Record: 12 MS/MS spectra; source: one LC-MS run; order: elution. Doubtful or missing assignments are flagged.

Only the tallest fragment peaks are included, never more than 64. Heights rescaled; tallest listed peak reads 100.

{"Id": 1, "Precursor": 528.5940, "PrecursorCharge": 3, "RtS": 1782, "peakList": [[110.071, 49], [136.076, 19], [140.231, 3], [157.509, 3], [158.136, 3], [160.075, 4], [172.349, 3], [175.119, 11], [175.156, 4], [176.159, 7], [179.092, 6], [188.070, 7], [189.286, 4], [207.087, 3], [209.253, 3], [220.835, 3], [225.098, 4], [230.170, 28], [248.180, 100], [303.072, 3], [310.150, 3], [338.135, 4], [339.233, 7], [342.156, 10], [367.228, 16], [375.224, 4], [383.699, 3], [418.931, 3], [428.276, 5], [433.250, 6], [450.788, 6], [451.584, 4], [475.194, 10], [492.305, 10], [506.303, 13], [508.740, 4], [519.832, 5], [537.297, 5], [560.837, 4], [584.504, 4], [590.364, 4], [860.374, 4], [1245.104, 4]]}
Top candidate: unidentified

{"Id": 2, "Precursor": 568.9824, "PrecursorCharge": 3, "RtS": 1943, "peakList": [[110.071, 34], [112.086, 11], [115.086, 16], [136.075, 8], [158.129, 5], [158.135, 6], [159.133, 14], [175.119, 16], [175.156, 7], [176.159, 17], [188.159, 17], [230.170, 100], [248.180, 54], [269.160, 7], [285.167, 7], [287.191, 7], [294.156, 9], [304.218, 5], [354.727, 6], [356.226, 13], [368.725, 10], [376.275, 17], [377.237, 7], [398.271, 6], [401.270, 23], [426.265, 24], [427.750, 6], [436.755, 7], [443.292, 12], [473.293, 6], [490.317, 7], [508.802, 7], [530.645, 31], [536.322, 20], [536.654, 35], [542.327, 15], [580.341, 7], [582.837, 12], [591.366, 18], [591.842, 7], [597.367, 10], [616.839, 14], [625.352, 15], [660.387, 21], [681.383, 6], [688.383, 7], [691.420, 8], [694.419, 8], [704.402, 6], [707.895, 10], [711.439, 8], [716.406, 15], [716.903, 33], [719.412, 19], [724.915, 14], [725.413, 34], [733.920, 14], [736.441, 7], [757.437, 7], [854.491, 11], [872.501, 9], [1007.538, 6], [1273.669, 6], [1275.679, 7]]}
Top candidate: (+229.16)-GRPGRPPS(+79.97)TNK(+229.16)
How sure: secure, 98%
Interpreted peaks: 230.170 intact tag, 536.654 parent-H3PO4(3+) isotope, 426.265 b2-NH3, 660.387 y4-H3PO4, 536.322 parent-H3PO4(3+), 591.366 y3, 376.275 y1, 443.292 b2, 582.837 y9-H3PO4(2+), 112.086 immonium R-NH3, 854.491 y6-H3PO4, 368.725 b5-NH3(2+), 597.367 b4, 508.802 b8-H3PO4(2+), 757.437 y5-H3PO4, 580.341 b4-NH3, 287.191 b1, 377.237 b5(2+), 736.441 b5-NH3, 490.317 y2, 427.750 y6-H3PO4(2+), 473.293 y2-NH3

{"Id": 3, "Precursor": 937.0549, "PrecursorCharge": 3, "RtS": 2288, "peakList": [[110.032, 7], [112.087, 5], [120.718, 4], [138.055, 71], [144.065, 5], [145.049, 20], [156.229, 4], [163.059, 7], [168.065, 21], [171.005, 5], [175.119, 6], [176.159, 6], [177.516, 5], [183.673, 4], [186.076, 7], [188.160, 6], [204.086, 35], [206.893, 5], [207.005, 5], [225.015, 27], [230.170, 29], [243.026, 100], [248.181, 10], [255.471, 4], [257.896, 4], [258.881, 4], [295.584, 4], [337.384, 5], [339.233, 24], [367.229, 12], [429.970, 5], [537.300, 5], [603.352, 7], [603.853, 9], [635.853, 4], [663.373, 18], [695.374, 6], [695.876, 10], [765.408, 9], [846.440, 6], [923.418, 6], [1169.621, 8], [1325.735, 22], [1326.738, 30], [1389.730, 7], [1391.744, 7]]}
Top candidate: not identified

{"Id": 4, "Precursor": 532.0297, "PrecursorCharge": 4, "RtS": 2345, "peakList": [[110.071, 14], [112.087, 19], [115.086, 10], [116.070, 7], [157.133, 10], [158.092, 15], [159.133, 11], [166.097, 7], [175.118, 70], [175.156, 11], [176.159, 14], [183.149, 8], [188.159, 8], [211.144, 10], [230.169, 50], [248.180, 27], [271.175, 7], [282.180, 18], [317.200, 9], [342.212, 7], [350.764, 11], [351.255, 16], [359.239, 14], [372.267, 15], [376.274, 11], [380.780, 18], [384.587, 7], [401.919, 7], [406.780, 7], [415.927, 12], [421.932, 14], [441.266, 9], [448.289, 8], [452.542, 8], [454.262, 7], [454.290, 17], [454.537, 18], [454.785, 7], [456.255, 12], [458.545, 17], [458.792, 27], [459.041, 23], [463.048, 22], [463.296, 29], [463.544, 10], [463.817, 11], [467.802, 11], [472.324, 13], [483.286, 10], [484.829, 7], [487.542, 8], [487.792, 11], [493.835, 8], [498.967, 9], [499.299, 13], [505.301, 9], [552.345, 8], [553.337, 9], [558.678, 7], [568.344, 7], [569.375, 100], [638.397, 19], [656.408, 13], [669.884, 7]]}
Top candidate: not identified

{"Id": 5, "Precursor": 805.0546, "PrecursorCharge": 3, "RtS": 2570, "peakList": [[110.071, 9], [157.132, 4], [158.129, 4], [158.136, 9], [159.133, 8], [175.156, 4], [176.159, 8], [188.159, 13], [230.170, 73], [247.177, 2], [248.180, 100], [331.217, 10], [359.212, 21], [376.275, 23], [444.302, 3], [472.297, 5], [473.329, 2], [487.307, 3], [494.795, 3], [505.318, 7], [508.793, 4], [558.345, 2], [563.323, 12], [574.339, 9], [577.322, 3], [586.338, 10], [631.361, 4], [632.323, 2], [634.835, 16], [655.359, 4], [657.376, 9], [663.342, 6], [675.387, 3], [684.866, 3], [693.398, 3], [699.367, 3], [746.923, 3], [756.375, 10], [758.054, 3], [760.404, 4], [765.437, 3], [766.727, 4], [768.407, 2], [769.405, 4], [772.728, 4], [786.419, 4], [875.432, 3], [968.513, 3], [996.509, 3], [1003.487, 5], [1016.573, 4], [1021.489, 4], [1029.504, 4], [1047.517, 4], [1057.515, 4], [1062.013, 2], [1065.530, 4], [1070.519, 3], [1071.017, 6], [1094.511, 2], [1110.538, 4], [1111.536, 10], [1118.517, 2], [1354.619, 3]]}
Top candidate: no peptide assigned

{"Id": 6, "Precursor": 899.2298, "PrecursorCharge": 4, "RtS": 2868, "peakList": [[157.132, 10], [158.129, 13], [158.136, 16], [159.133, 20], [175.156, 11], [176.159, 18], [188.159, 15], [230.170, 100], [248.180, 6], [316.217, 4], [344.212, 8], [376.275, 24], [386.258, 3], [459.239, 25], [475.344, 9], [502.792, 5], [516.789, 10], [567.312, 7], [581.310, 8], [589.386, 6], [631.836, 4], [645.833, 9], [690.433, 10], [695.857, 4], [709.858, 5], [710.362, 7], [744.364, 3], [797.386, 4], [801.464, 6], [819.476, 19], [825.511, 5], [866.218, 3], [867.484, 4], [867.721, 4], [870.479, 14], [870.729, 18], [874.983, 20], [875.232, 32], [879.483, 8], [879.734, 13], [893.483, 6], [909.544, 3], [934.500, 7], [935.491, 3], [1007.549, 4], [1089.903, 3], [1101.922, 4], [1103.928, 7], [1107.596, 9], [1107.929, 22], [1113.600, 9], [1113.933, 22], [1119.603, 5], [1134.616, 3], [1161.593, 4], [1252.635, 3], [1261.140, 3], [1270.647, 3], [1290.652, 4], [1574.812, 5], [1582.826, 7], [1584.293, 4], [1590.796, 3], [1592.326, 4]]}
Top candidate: unassigned

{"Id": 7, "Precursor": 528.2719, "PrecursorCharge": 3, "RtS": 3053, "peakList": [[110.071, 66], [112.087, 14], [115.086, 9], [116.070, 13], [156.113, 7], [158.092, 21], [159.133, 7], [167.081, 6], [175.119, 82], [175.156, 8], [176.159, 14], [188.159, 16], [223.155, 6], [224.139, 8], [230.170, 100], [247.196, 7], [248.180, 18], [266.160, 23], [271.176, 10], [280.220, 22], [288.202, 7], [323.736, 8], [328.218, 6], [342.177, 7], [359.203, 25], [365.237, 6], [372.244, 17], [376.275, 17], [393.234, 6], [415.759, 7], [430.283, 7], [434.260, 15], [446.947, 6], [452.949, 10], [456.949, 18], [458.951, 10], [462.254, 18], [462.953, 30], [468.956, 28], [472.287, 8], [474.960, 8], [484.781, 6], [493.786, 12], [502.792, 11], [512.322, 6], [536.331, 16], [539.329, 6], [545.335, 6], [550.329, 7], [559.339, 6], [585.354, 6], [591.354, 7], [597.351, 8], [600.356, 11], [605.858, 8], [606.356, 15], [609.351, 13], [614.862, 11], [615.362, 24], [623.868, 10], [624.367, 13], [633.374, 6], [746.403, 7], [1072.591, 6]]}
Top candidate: (+229.16)-K(+229.16)SS(+79.97)SS(+79.97)SLLR
How sure: outside chance, 20%
Competing matches: (+229.16)-K(+229.16)SS(+79.97)SSS(+79.97)LLR [outside chance, 10%]; (+229.16)-K(+229.16)S(+79.97)SSS(+79.97)SLLR [outside chance, 10%]; (+229.16)-K(+229.16)S(+79.97)SSSS(+79.97)LLR [outside chance, 5%]
These differ only in where the modification sits.
Interpreted peaks (best match): 230.170 intact tag, 175.119 y1, 158.092 y1-NH3, 372.244 b3-H3PO4(2+), 112.087 immonium R-NH3, 271.176 y2-NH3, 288.202 y2, 415.759 b4-H3PO4(2+)

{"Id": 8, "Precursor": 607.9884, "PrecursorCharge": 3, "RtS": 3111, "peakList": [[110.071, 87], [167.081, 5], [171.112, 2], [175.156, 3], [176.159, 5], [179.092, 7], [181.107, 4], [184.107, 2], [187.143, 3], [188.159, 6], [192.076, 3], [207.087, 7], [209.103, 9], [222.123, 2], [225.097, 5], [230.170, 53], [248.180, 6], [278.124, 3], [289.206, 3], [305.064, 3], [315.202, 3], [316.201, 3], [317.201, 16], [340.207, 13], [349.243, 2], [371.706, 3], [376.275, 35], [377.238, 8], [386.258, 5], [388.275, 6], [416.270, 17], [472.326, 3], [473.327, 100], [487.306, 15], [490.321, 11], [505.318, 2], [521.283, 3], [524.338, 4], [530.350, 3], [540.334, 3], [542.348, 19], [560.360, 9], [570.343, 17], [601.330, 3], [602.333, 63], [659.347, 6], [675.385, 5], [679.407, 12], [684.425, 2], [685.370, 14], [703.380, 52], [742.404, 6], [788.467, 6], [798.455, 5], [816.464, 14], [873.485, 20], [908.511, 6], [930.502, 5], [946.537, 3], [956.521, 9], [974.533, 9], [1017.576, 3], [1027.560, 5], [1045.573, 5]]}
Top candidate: unidentified

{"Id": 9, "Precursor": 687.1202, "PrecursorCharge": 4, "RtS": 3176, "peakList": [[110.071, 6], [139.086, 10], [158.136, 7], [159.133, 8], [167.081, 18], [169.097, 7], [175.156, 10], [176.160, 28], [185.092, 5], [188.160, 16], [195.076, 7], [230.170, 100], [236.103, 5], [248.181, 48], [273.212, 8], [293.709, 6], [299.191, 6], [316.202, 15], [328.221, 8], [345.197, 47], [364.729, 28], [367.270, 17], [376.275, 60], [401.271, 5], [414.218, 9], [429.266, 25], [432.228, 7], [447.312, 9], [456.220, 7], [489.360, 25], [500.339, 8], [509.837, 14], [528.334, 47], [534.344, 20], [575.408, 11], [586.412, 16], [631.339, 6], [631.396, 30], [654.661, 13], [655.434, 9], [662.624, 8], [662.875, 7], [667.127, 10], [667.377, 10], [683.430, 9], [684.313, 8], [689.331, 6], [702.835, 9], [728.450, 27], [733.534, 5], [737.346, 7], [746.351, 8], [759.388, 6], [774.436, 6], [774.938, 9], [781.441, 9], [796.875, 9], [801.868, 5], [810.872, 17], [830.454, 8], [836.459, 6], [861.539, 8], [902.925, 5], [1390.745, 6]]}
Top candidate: not identified

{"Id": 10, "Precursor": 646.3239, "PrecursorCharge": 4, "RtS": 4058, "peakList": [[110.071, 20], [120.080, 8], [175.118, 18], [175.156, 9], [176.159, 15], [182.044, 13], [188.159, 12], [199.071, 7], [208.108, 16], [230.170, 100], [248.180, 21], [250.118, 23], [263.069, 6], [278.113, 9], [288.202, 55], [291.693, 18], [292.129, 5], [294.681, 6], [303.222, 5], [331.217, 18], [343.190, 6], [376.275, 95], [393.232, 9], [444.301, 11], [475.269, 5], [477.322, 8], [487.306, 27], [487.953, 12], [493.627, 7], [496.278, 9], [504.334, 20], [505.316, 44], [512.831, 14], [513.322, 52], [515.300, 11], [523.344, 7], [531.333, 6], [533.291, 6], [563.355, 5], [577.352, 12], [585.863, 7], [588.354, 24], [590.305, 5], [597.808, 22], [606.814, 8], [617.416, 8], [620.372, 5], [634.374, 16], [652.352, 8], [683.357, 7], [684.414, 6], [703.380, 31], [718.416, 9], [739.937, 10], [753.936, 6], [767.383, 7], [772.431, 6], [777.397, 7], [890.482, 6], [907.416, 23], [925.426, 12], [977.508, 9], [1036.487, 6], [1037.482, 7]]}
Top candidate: (+229.16)-TLS(+79.97)PGK(+229.16)ENVS(+79.97)ALDM(+15.99)EK(+229.16)
How sure: secure, 99%
Interpreted peaks: 230.170 intact tag, 376.275 y1, 513.322 b3-H3PO4, 505.316 y2, 703.380 y4-CH4SO, 487.306 y2-H2O, 588.354 y3-CH4SO, 331.217 b1, 634.374 b8-H3PO4(2+), 512.831 b6-H3PO4(2+), 577.352 b7-H3PO4(2+), 444.301 b2, 652.352 y3, 683.357 b8(2+), 767.383 y4, 303.222 a1

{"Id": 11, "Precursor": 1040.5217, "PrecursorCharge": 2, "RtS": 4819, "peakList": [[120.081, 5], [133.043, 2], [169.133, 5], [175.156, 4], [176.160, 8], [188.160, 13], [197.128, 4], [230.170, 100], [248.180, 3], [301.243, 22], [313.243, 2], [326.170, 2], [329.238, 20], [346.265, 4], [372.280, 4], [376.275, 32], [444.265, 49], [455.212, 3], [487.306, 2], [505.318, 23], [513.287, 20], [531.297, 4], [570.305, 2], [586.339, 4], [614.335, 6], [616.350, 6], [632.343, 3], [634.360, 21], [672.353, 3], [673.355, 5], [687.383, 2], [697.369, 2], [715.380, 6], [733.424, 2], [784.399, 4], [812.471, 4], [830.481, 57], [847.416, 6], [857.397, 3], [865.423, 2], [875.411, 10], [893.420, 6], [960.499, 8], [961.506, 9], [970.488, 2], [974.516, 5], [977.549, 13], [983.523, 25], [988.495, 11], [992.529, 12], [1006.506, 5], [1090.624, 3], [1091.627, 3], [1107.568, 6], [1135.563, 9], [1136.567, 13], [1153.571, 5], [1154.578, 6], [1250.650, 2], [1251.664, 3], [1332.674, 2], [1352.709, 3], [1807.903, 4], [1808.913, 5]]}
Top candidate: no reliable match

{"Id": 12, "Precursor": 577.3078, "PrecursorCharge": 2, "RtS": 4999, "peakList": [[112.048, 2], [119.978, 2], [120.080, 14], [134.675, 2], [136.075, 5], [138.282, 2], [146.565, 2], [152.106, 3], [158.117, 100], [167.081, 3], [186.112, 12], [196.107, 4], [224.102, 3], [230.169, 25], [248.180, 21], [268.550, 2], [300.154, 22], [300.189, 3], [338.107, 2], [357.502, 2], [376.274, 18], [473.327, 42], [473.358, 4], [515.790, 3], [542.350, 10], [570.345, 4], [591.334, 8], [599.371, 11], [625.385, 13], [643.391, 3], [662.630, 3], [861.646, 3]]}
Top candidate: unidentified

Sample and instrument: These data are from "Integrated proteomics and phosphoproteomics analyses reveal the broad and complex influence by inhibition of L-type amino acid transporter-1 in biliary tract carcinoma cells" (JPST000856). The sample was prepared from Homo sapiens. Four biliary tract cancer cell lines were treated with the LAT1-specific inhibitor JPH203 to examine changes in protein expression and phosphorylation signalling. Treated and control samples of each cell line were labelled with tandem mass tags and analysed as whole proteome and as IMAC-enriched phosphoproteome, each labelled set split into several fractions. Experimental condition: strain: KKU-100; material: biliary tract cancer cells; extract: IMAC phosphopeptide enrichment. For digestion, trypsin was used. MS/MS acquired on Q Exactive.